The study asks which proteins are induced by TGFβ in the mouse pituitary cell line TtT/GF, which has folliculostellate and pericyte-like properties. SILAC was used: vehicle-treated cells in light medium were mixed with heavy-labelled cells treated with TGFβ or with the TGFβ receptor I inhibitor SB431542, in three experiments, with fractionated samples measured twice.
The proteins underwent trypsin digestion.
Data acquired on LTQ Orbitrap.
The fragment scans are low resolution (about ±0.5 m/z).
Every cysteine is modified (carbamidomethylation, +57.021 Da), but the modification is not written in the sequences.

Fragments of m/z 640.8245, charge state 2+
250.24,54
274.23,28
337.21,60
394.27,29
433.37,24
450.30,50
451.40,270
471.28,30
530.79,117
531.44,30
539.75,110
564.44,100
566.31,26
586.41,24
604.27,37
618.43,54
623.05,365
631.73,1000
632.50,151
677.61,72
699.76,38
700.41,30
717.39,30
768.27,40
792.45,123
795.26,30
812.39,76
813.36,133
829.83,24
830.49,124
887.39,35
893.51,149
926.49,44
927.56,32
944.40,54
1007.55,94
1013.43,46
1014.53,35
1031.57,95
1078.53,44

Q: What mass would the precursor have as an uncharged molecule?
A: 1279.634 Da = 2 × (m/z − 1.00728).

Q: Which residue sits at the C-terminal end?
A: Lysine [K].

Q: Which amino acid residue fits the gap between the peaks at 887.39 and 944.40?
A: Spacing 57.01 -> glycine (G), residue mass 57.02.

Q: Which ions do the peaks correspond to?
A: y2 (250.24), y3 (337.21), y4 (394.27), y5 (451.40), y6 (564.44), y7 (677.61), y8 (792.45), y9 (893.51), y10 (1007.55), y11 (1078.53), y11++ (539.75), b3 (274.23), b6 (604.27), b7 (717.39), b8 (830.49), b9 (887.39), b10 (944.40), b11 (1031.57), y5-H2O (433.37), y11-H2O++ (530.79), b5-H2O (471.28), b6-H2O (586.41), b7-NH3 (700.41), b8-H2O (812.39), b8-NH3 (813.36), b10-H2O (926.49), b11-H2O (1013.43), parent-H2O++ (631.73)

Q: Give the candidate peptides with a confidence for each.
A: SDANTDLIGGSPK[Label:13C(6)]
Assignment confidence: secure

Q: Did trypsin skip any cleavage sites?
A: No, none.

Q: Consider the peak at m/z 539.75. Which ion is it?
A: m/z 539.75 is y11++: the last 11 residues (ANTDLIGGSPK), charge 2+.

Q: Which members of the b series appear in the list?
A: b3, b6, b7, b8, b9, b10 and b11.